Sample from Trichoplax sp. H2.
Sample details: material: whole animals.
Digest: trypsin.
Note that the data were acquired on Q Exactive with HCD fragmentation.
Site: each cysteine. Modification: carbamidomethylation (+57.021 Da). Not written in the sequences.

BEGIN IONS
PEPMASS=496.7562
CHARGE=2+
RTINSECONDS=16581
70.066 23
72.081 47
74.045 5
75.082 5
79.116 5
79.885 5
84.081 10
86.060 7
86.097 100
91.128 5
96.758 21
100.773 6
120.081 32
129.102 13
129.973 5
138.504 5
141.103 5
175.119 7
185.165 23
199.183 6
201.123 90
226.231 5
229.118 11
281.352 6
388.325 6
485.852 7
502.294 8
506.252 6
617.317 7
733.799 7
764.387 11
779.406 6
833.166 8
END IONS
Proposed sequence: DIFDDLVR 0.95
Mods: none | Molecular formula: C44H69N11O15 | Precursor error: +0.4 ppm | Share of listed intensity explained: 61% | Bond coverage: 4 of 7 | Measured neutral mass: 991.498 Da
Assignments: y1 at 175.119, y4 at 502.294, y5 at 617.317, y6 at 764.387, b2 at 229.118, a2 at 201.123, imm(V) at 72.081, imm(L/I) at 86.097, imm(F) at 120.081